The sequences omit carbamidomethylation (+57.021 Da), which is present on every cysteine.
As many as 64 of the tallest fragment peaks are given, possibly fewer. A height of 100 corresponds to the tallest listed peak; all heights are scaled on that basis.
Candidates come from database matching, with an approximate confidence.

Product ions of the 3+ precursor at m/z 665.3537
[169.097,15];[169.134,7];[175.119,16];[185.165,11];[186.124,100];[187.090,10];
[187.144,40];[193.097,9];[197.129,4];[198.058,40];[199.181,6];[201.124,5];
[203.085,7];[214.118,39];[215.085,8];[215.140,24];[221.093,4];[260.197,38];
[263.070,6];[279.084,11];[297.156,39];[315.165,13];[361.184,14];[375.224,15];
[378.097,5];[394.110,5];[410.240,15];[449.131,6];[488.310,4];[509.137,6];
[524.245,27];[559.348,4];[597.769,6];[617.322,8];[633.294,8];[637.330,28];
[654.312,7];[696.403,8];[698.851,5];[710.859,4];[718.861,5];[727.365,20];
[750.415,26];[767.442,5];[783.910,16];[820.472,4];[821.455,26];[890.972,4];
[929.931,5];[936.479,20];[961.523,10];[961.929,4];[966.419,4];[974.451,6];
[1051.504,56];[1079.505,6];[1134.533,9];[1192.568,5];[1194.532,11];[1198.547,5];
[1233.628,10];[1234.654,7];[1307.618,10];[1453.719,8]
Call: NVTIIGYGSQGHAHALN(deam)LK
Probability: 99%
Mods: deamidation on N17; Molecular formula: C88H140N26O27; Intensity explained: 53%; Bond coverage: 13 of 18; Taxon: Cupriavidus metallidurans; Measured neutral mass: 1993.039 Da; Order taken from the database: N1-V2, G8-Q10, G11-H12, L18-K19
Ion assignments:
* 186.12 = a2
* 187.14 = internal TI-CO
* 193.10 = internal GY-CO
* 197.13 = internal TI-H2O
* 201.12 = internal VT
* 214.12 = b2
* 215.14 = internal TI
* 221.09 = internal GY
* 260.20 = y2
* 297.16 = b3-H2O
* 315.17 = b3
* 375.22 = y3
* 410.24 = b4-H2O
* 488.31 = y4
* 559.35 = y5
* 617.32 = y12++
* 696.40 = y6
* 698.85 = y13++
* 718.86 = y14-NH3++
* 727.37 = y14++
* 750.42 = y7-NH3
* 767.44 = y7
* 783.91 = y15++
* 890.97 = y17++
* 961.52 = y9
* 1233.63 = y12
* 1453.72 = y14

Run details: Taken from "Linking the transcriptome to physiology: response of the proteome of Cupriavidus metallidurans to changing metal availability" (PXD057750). Material from Cupriavidus metallidurans CH34 was analysed. Conditions of this sample: medium: Tris-buffered mineral salt medium with sodium gluconate. Proteins were proteolysed with trypsin. Precursors were fragmented using HCD; instrument: Orbitrap Exploris 480.